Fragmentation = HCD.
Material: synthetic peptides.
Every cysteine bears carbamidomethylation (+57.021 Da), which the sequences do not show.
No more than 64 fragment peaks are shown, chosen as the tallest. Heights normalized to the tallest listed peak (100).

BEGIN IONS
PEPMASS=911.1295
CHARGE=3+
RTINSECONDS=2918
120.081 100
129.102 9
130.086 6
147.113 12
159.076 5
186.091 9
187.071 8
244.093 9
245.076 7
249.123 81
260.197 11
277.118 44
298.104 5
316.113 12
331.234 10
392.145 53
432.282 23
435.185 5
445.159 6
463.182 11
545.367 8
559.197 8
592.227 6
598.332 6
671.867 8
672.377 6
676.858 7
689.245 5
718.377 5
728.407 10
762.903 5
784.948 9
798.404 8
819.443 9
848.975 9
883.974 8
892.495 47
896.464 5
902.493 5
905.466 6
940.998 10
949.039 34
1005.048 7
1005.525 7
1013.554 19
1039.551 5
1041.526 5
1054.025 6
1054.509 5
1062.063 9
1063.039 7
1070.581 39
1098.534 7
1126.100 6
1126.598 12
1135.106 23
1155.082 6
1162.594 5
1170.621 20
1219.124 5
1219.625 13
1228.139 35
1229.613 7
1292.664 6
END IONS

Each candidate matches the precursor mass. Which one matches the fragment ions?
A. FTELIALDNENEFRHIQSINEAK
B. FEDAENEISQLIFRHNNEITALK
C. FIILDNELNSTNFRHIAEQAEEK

It's B: FEDAENEISQLIFRHNNEITALK. Match counts for b and y ions: 7 for A, 24 for B and 3 for C.

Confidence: 0.99
Peaks accounted for:
147.11 y1
260.20 y2
331.23 y3
432.28 y4
545.37 y5
902.49 y8
1039.55 y9
598.33 y10^2
671.87 y11^2
728.41 y12^2
784.95 y13^2
848.98 y14^2
892.50 y15^2
949.04 y16^2
1013.55 y17^2
1070.58 y18^2
1135.11 y19^2
1170.62 y20^2
1228.14 y21^2
1292.66 y22^2
277.12 b2
392.15 b3
463.18 b4
592.23 b5
129.10 y1-H2O
130.09 y1-NH3
883.97 y15-NH3^2
1005.05 y17-NH3^2
1062.06 y18-NH3^2
1126.10 y19-H2O^2
1126.60 y19-NH3^2
1219.12 y21-H2O^2
1219.63 y21-NH3^2
689.25 b6-NH3
249.12 a2
435.19 a4
159.08 int DA-CO
187.07 int DA
244.09 int EN
245.08 int ED
298.10 int EDA-H2O
316.11 int EDA
445.16 int EDAE
120.08 imm. F